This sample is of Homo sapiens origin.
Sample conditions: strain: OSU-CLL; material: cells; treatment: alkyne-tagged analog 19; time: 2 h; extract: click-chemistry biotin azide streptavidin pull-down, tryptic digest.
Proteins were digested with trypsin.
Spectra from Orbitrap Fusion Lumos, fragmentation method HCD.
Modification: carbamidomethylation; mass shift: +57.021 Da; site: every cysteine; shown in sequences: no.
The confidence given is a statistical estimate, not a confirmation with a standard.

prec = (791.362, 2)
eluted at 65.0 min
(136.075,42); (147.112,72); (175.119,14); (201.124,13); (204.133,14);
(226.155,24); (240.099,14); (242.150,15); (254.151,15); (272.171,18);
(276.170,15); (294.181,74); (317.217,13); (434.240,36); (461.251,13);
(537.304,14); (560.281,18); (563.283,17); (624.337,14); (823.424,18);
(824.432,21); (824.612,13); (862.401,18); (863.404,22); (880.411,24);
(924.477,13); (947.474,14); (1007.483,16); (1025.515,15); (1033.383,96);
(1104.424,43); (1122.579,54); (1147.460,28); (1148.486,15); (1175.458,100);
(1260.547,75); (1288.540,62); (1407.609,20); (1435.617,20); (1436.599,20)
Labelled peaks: y1 +K 147.112 | y2 +F 294.181 | b8 1033.383 | b9 +A 1104.424 | b10 +A 1175.458 | b11 +L 1288.540 | b12 +F 1435.617 | y2-H2O 276.170 | a10 1147.460 | a11 1260.547 | a12 1407.609 | immonium Y 136.075
Candidate sequences:
#1 (-17.03)-QDYNREEDAALFK, probability 90%
Mods: cyclisation to pyroglutamate on the N-terminus
Chemical formula: C69H100N18O25
Monoisotopic mass: 1580.7107 Da
Intensity explained: 56%
Bonds covered: 5 of 12
From protein: Interferon regulatory factor 4 (IRF4, Q15306)
Taxon: Homo sapiens
Order not fixed by the main ion series: Q1-D8